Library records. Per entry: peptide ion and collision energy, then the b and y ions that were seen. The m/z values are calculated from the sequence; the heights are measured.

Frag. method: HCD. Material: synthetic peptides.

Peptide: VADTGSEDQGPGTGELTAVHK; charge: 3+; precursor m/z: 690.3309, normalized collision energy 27
147.11 99 y1
171.11 438 b2
284.17 176 y2
286.14 221 b3
383.24 44 y3
387.19 144 b4
427.74 53 y8²⁺
454.28 55 y4
478.26 30 y9²⁺
555.30 245 y11²⁺
583.81 188 y12²⁺
647.84 47 y13²⁺
660.28 35 b7
668.41 80 y6
705.35 87 y14²⁺
769.88 87 y15²⁺
813.39 139 y16²⁺
841.90 358 y17²⁺
854.47 188 y8
892.43 360 y18²⁺
949.94 999 y19²⁺
955.52 43 y9
1012.54 39 y10
1109.59 133 y11
1166.62 136 y12
1409.70 27 y14

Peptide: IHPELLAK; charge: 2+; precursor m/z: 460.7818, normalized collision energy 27
147.11 29 y1
218.15 22 y2
251.15 549 b2
331.23 30 y3
335.71 16 y6²⁺
348.20 2 b3
404.24 220 y7²⁺
444.32 41 y4
477.25 5 b4
573.36 11 y5
590.33 14 b5
670.41 999 y6
703.41 13 b6
774.45 12 b7
807.47 10 y7

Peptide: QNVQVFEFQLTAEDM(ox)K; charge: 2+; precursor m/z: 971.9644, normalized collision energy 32
147.11 98 y1
243.11 999 b2
294.15 444 y2
342.18 959 b3
409.18 257 y3
470.24 316 b4
538.22 256 y4
569.30 101 b5
609.25 397 y5
710.30 433 y6
801.38 28 y13²⁺
823.39 249 y7
951.45 115 y8
1098.51 247 y9
1227.56 221 y10
1374.62 377 y11
1473.69 153 y12
1601.75 75 y13

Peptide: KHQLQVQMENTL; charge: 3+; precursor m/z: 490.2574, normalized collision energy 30
132.10 999 y1
233.15 320 y2
254.16 39 b4²⁺
266.16 146 b2
318.18 82 b5²⁺
367.72 162 b6²⁺
394.22 140 b3
431.75 591 b7²⁺
497.27 343 b8²⁺
507.30 97 b4
561.79 400 b9²⁺
618.81 313 b10²⁺
669.34 153 b11²⁺
734.43 191 b6
862.49 193 b7
993.53 58 b8
1122.57 64 b9